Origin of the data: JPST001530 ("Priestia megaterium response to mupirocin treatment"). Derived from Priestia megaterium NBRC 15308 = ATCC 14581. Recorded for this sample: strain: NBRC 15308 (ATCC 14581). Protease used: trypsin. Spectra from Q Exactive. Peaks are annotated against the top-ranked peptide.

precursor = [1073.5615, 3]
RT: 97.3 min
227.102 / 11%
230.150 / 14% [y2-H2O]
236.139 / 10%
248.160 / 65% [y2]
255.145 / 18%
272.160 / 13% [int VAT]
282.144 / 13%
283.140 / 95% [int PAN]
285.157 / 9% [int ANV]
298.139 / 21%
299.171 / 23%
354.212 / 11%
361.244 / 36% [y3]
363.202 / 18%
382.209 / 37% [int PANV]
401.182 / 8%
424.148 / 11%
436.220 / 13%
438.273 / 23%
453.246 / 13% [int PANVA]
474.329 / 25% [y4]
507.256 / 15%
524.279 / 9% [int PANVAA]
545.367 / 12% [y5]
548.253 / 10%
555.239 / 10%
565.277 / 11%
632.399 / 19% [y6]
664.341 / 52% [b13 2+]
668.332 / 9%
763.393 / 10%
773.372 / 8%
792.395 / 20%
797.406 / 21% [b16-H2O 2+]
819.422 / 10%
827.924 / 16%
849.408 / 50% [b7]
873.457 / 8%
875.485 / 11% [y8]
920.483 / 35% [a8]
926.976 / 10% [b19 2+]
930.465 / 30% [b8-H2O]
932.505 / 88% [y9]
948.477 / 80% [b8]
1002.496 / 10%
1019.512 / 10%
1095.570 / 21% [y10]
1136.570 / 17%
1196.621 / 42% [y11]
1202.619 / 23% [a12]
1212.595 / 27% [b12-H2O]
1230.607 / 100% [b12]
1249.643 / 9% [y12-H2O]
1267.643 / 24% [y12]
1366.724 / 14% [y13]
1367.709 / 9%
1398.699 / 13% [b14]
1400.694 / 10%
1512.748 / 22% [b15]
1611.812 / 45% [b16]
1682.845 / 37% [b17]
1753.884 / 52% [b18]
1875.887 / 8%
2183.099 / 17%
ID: EVESFTRVPGGAPANVAAVVATYGNESALITK, 98%
Mods: none
Chemical formula: C142H228N38O47
Monoisotopic mass: 3217.6619 Da
Precursor error: +0.2 ppm
Matched intensity: 75%
Bond coverage: 20 of 31
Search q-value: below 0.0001
Protein: PfkB carbohydrate kinase family protein (BG04_3460, A0A0B6AK37)
Residues: 25-56
Organism: Priestia megaterium
Neutral mass: 3217.663 Da